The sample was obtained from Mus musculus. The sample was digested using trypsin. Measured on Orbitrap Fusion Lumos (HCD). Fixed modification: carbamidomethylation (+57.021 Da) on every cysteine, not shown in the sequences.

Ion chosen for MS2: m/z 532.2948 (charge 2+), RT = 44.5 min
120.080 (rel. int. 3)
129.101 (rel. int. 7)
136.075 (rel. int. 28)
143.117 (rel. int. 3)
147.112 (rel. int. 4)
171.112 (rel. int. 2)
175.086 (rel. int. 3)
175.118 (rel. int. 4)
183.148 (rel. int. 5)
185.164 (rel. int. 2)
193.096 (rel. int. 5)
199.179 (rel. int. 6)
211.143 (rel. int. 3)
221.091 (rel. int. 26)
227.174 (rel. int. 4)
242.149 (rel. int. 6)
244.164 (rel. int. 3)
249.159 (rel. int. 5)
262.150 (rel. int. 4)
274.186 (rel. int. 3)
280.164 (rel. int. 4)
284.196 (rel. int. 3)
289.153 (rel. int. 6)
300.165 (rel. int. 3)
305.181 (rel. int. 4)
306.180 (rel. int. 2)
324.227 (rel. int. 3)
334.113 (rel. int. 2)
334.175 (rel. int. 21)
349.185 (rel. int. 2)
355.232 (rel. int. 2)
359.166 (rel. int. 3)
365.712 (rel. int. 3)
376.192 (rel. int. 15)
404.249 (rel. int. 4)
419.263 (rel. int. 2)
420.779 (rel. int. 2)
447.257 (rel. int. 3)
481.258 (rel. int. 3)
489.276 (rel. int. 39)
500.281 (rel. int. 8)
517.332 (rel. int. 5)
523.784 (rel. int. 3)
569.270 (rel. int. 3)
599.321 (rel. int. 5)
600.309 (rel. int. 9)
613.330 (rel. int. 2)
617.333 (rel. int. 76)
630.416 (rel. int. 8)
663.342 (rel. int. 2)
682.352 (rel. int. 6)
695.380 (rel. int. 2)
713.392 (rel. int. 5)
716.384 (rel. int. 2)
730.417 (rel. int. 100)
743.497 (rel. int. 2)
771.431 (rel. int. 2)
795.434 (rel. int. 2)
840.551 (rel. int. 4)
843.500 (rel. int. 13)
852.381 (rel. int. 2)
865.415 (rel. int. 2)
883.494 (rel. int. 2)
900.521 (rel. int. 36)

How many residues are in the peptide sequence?
Number of residues: 9.

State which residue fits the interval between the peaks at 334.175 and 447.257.
The difference is 113.082, which corresponds to leucine or isoleucine (L/I), residue mass 113.084.

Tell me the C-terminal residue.
Arginine, symbol R.

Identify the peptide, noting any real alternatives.
YGILQINSR
Chance of being right: 99%

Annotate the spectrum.
mz,ion
136.075,imm(Y)
143.117,int(GI-CO)
171.112,int(GI)
175.118,y(1)
193.096,a(2)
199.179,int(IL-CO)
221.091,b(2)
227.174,int(IL)
242.149,int(LQ)
262.150,y(2)
284.196,int(GIL)
300.165,y(5)-H2O(2+)
306.180,a(3)
334.175,b(3)
355.232,int(ILQ)
359.166,y(3)-NH3
365.712,y(6)(2+)
376.192,y(3)
419.263,a(4)
447.257,b(4)
489.276,y(4)
523.784,p-NH3(2+)
599.321,y(5)-H2O
600.309,y(5)-NH3
617.333,y(5)
713.392,y(6)-NH3
730.417,y(6)
843.500,y(7)
883.494,y(8)-NH3
900.521,y(8)

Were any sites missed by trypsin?
None were missed.